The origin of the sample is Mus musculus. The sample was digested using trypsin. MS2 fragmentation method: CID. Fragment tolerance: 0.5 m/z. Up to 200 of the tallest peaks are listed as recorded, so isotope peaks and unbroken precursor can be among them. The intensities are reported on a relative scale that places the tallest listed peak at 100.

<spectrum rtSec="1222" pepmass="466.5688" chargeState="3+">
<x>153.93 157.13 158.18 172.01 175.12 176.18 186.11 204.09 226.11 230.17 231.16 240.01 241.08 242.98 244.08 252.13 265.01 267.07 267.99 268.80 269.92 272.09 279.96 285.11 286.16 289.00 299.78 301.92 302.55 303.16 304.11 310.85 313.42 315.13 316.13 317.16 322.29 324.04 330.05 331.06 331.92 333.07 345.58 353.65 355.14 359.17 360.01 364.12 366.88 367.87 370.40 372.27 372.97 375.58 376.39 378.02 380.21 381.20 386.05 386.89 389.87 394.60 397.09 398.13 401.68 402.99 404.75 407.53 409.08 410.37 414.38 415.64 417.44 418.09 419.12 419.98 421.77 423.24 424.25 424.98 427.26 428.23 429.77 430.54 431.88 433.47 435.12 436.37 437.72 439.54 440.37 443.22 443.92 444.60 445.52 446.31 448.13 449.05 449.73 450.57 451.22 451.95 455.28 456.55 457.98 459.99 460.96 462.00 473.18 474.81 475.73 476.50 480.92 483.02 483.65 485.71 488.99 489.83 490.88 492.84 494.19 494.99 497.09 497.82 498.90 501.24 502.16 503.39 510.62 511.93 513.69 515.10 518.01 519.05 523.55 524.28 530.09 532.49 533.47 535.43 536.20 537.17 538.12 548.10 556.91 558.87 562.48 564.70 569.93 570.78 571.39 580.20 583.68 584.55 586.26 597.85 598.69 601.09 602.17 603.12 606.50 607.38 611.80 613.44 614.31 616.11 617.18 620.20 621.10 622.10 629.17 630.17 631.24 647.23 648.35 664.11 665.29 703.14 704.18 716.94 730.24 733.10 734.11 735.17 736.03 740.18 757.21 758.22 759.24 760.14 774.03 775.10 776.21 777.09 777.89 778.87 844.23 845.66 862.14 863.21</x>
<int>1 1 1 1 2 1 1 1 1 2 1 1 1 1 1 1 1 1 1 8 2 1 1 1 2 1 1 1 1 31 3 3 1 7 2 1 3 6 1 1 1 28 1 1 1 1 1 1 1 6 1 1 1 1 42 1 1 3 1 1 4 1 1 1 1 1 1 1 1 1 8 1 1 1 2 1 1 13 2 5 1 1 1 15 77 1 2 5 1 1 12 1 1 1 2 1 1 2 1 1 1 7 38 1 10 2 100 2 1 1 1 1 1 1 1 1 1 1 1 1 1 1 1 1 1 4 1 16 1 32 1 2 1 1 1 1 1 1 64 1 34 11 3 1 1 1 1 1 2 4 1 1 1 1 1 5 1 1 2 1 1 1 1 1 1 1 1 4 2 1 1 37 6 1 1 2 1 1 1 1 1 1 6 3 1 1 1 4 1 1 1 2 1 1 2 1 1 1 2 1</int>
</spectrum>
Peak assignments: y1 376.39; y2 536.20; y2++ 268.80; y3++ 333.07; y4++ 389.87; b3 620.20; b4 734.11; b5++ 431.88; b6++ 511.93; a1 303.16; y2 isotope 537.17; b3 isotope 621.10; b4 isotope 735.17
Ranked matches:
  (tmt)-TEC(cam)NQC(cam)K(tmt)	98%
Modified residues: a TMT 6/10/11-plex tag on the N-terminus, carbamidomethylation on C3, carbamidomethylation on C6 and a TMT 6/10/11-plex tag on K7
Elemental formula: C50[13C]8H98N14[15N]2O19S2
Mass error: +0.1 ppm
Bond coverage: 4 of 6
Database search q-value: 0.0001
From protein: RNA-binding protein EWS (Ewsr1, Q61545)
Residues: 537-543
Organism: Mus musculus
Order taken from the database: T1-C3